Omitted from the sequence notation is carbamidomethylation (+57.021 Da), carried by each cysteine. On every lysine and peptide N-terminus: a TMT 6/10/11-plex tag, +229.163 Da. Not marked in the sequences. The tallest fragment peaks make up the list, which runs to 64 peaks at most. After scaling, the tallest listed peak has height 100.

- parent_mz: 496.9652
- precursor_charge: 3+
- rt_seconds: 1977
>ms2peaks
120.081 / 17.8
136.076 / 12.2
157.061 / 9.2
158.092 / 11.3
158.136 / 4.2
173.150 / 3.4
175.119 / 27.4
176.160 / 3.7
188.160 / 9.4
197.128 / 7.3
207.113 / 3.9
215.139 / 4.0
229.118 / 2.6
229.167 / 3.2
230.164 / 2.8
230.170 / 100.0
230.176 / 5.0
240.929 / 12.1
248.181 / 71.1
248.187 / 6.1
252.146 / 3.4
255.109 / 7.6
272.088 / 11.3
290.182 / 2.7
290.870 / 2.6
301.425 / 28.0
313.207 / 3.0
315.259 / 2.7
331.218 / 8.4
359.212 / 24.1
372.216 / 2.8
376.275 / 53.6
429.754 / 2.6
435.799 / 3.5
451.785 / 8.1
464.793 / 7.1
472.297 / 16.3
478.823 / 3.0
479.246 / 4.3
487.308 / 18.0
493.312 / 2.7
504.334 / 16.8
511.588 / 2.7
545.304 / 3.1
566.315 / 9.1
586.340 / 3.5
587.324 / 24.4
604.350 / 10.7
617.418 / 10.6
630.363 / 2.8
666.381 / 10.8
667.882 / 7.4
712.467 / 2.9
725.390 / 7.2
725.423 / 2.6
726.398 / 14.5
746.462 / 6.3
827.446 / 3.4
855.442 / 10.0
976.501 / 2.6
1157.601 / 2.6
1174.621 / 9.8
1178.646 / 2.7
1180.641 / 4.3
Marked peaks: 376.275 y1 | 504.334 y2 | 617.418 y3 | 746.462 y4 | 451.785 y5++ | 359.212 b1 | 472.297 b2 | 587.324 b3 | 372.216 b4++ | 487.308 y2-NH3 | 726.398 b4-NH3 | 855.442 b5-NH3 | 331.218 a1 | 230.170 tag ion
Top hit: EIDRELQK (high, 99%)
Mods: only the fixed ones
Chemical formula: C59[13C]8H115N15[15N]2O20
Precursor error: +1.6 ppm
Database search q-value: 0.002
Order taken from the database: none

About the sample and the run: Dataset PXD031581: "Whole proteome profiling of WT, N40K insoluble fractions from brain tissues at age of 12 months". Source organism: Mus musculus. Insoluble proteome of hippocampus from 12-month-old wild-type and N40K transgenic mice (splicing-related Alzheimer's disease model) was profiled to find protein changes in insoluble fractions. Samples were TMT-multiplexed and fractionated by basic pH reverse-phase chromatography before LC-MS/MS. Experimental condition: run type: fraction series; material: hippocampus; time: 12 months of age; extract: RIPA-insoluble fraction (8 M urea, 2% SDS); tmt mix: wild type and N40K transgenic; fraction: 33. Proteins were digested with trypsin. Spectra were recorded on Q Exactive HF using HCD fragmentation.